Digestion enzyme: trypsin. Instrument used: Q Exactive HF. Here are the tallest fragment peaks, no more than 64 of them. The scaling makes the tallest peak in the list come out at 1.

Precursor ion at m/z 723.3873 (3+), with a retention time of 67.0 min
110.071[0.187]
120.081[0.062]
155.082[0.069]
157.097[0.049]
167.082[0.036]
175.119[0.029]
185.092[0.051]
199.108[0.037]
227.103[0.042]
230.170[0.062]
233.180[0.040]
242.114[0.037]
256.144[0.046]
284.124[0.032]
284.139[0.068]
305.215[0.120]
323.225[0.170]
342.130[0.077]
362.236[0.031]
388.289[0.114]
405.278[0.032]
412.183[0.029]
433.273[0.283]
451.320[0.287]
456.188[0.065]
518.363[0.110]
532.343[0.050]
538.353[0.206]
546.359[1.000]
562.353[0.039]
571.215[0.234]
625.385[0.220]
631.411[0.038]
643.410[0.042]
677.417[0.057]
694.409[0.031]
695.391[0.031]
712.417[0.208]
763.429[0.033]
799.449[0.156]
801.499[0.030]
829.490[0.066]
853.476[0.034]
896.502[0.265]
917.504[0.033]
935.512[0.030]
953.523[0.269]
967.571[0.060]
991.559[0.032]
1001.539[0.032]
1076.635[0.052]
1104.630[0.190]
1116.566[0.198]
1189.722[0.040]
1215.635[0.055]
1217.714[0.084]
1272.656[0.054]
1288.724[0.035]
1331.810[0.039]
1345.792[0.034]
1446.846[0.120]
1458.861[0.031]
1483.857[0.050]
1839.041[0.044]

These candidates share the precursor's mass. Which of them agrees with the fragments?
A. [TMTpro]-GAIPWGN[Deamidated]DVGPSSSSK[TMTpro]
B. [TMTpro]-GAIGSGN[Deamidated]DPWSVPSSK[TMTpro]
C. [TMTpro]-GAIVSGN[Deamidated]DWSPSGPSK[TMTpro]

A fits best.

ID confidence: 98%
Fragment annotation:
- 155.082: int(GP)
- 157.097: int(VG)
- 167.082: int(PS-H2O)
- 185.092: int(PS)
- 242.114: int(GPS)
- 256.144: int(PW-CO)
- 284.139: int(PW)
- 305.215: whole tag
- 362.236: b(1)
- 405.278: a(2)
- 433.273: b(2)
- 451.320: y(1)
- 456.188: int(PWGN[Deamidated])
- 518.363: a(3)
- 538.353: y(2)
- 546.359: b(3)
- 571.215: int(PWGN[Deamidated]D)
- 625.385: y(3)
- 643.410: b(4)
- 694.409: y(4)-H2O
- 695.391: y(4)-NH3
- 712.417: y(4)
- 799.449: y(5)
- 801.499: a(5)
- 829.490: b(5)
- 896.502: y(6)
- 935.512: y(7)-H2O
- 953.523: y(7)
- 1001.539: b(7)
- 1116.566: b(8)
- 1215.635: b(9)
- 1272.656: b(10)